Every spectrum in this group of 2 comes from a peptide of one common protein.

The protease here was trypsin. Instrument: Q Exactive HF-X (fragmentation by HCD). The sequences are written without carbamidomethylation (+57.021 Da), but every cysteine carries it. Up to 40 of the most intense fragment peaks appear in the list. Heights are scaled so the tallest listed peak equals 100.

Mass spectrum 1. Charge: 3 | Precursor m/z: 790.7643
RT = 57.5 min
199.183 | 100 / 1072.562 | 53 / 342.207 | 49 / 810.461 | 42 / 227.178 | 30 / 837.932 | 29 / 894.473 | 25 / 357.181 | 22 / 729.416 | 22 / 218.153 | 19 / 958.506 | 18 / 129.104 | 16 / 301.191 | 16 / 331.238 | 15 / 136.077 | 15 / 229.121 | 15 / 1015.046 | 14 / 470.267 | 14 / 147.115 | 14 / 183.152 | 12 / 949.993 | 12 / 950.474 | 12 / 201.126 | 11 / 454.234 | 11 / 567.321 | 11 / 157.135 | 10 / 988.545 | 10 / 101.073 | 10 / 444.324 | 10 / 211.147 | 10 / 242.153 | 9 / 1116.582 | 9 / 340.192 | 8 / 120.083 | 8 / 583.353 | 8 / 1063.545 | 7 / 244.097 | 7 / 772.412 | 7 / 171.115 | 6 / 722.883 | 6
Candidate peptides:
  LIDLQITEAEKDQWQDIIAK (prob. 99%)
Interpreted peaks:
199.183,a2
1072.562,y18^2
342.207,b3
227.178,b2
837.932,y14^2
894.473,y15^2
357.181,internal-DLQ
218.153,y2
958.506,y16^2
129.104,y1-18
331.238,y3
229.121,internal-ID
1015.046,y17^2
470.267,internal-IDLQ
147.115,y1
949.993,y16-17^2
201.126,y2-17
101.073,Q immonium
444.324,y4
242.153,internal-LQ
1116.582,y9
583.353,b5
244.097,internal-DQ
722.883,y12^2

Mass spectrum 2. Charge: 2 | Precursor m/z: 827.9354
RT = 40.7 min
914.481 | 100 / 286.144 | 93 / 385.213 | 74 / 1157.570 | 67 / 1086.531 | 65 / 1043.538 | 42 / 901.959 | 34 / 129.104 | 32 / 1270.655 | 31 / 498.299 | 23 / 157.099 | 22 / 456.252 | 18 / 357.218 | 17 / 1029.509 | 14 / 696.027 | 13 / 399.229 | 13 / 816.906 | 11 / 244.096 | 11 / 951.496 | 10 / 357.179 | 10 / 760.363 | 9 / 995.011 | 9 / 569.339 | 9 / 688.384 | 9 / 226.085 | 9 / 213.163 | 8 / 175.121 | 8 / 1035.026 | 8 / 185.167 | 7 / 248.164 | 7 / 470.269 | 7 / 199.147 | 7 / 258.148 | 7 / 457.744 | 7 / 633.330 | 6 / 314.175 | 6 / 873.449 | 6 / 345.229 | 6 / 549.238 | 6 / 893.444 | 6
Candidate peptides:
  ADVVIAGDPESQQGIR (prob. 99%)
Interpreted peaks:
914.481,y8
286.144,b3
385.213,b4
1157.570,y11
1086.531,y10
1270.655,y12
498.299,b5
357.218,a4
1029.509,y9
244.096,internal-AGD
357.179,internal-IAGD
569.339,b6
688.384,y6
213.163,internal-VI
175.121,y1
185.167,internal-VI-28
199.147,internal-VV
258.148,a3
457.744,y8^2
314.175,internal-DVV
345.229,y3

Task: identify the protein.
Glycoside hydrolase family 65 protein (RAK27_08015, A0AAW9JY94, Carnobacterium maltaromaticum).

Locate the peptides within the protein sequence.
ADVVIAGDPESQQGIR (306-321), LIDLQITEAEKDQWQDIIAK (519-538).

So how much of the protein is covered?
Of 756 residues, they cover 36 (5%).